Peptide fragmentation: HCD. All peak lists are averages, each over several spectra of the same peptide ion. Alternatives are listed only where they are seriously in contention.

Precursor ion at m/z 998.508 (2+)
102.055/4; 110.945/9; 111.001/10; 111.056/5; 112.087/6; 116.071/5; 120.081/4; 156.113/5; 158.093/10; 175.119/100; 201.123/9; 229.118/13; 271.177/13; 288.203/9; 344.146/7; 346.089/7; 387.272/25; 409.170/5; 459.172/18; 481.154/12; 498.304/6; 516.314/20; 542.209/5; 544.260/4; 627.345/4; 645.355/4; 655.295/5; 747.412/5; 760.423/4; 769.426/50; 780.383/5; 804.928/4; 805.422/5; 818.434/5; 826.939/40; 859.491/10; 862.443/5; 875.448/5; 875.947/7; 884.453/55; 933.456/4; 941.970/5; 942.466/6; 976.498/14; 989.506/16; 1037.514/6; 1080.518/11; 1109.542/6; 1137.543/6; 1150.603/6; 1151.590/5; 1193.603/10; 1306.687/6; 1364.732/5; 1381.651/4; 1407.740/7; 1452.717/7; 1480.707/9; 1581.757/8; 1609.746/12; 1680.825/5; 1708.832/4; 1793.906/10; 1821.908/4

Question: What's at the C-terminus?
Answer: R, that is, arginine.

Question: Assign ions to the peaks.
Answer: {"102.055": "immonium E", "112.087": "immonium R-NH3", "158.093": "y1-NH3", "175.119": "y1", "201.123": "a2", "229.118": "b2", "271.177": "y2-NH3", "288.203": "y2", "344.146": "b3", "387.272": "y3", "481.154": "b4", "498.304": "y4-H2O", "516.314": "y4", "627.345": "y5-H2O", "645.355": "y5", "818.434": "y14-NH3^2+", "826.939": "y14^2+", "859.491": "y7", "875.448": "y15-H2O^2+", "875.947": "y15-NH3^2+", "884.453": "y15^2+", "933.456": "y16-NH3^2+", "941.970": "y16^2+", "942.466": "y16^2+ isotope", "989.506": "parent-H2O^2+", "1452.717": "a13", "1480.707": "b13", "1581.757": "a14", "1609.746": "b14", "1793.906": "a16", "1821.908": "b16"}

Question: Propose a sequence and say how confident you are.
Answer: IDDDLTLLSETLEEVLR plus a sodium ion in place of a proton (+21.982 Da), site not determined
Match probability: 99%
Competing matches: -

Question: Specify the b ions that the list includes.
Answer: b2, b3, b4, b13, b14 and b16.